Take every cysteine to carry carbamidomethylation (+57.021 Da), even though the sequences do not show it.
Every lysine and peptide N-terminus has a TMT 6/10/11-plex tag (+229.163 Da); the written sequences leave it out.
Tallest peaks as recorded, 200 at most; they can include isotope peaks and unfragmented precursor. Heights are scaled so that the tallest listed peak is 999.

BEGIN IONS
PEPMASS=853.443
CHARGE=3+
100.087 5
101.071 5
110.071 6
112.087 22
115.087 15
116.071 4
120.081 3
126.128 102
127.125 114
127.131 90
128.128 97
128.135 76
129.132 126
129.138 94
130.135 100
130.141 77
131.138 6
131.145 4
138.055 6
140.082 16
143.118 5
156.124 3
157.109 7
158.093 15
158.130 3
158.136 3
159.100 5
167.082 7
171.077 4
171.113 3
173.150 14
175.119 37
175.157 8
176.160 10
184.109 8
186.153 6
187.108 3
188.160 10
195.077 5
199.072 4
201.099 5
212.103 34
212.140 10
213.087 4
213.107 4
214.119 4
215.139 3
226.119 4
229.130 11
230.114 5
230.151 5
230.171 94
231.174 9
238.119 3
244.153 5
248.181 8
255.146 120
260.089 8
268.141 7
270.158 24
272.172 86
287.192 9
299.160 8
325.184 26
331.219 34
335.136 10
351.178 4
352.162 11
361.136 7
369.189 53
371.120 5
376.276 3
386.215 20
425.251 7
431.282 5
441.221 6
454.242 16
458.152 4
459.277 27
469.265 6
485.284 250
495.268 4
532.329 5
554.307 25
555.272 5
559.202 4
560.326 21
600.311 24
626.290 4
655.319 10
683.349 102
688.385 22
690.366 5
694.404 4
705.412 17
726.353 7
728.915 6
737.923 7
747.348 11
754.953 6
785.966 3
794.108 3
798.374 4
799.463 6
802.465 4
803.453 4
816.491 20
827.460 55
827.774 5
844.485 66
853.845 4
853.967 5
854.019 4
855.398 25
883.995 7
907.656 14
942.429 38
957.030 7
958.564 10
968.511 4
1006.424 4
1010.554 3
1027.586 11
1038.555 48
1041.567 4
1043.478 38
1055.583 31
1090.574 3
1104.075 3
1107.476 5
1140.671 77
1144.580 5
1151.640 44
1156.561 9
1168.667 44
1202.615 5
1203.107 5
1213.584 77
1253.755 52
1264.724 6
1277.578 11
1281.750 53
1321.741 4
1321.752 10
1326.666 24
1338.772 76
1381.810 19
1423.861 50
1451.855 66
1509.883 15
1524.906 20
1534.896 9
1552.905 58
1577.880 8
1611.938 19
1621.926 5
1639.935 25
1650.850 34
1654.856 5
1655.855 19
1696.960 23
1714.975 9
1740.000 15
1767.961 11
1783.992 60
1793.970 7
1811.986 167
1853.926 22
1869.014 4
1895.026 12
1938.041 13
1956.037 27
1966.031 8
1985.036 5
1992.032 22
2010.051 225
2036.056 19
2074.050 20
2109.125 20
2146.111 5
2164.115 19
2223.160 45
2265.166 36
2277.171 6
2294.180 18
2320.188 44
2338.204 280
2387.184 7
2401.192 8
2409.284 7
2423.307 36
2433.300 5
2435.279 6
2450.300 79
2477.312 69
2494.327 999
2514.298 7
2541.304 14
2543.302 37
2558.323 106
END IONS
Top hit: TQTQRPNLIGLTSGDM(+15.99)DVNPR
Estimated probability: 99%
Elemental formula: C103[13C]4H181N32[15N]O37S; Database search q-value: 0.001; Protein match: RNA-binding protein 27 (RBM27, Q9P2N5); Residues: 511-531; Organism: Homo sapiens; Neutral mass: 2557.307 Da
Marked peaks: 101.07 (Q immonium); 112.09 (R-NH3 immonium); 126.13 (reporter ion); 127.13 (reporter ion); 127.13 (reporter ion); 128.13 (reporter ion); 128.14 (reporter ion); 129.13 (reporter ion); 129.14 (reporter ion); 130.14 (reporter ion); 130.14 (reporter ion); 131.14 (reporter ion); 131.15 (reporter ion); 157.11 (y1-H2O); 158.09 (y1-NH3); 175.12 (y1); 230.17 (cleaved tag); 231.17 (cleaved tag isotope); 255.15 (y2-NH3); 260.09 (SGD internal); 272.17 (y2); 331.22 (b1); 361.14 (TSGD internal); 369.19 (y3-NH3); 386.22 (y3); 431.28 (a2); 459.28 (b2); 485.28 (y4); 532.33 (a3); 560.33 (b3); 600.31 (y5); 683.35 (y6-CH4SO); 688.39 (b4); 747.35 (y6); 798.37 (y7-CH4SO); 816.49 (a5); 827.46 (b5-NH3); 844.49 (b5); 855.40 (y8-CH4SO); 942.43 (y9-CH4SO); 1006.42 (y9); 1027.59 (a7); 1038.56 (b7-NH3); 1043.48 (y10-CH4SO); 1055.58 (b7); 1107.48 (y10); 1140.67 (a8); 1151.64 (b8-NH3); 1156.56 (y11-CH4SO); 1168.67 (b8); 1213.58 (y12-CH4SO); 1253.76 (a9); 1264.72 (b9-NH3); 1277.58 (y12); 1281.75 (b9); 1321.74 (b10-NH3); 1326.67 (y13-CH4SO); 1338.77 (b10); 1423.86 (a11); 1451.86 (b11); 1524.91 (a12); 1534.90 (b12-H2O); 1552.91 (b12); 1611.94 (a13); 1621.93 (b13-H2O); 1639.94 (b13); 1650.85 (y16-CH4SO); 1696.96 (b14); 1783.99 (a15); 1793.97 (b15-H2O); 1811.99 (b15); 1853.93 (y17-NH3); 1895.03 (b16-CH4SO); 2010.05 (b17-CH4SO); 2036.06 (y19-CH4SO); 2074.05 (b17); 2109.13 (b18-CH4SO); 2164.12 (y20-CH4SO); 2223.16 (b19-CH4SO); 2558.32 (prec)

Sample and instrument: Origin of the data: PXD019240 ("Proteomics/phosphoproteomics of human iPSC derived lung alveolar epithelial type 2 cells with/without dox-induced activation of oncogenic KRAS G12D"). The sample originates from Homo sapiens. Recorded for this sample: strain: iPSC line with NKX2-1 GFP and SFTPC tdTomato reporters; material: iPSC-derived alveolar epithelial type 2 cells; genotype: doxycycline-inducible KRAS G12D in AAVS1; extract: whole proteome; tmt mix: doxycycline vs vehicle. Peptides were generated by digestion with trypsin. Instrument for these spectra: Q Exactive HF-X. Multiply charged fragments may be listed at their singly charged m/z, since the data were charge-deconvoluted.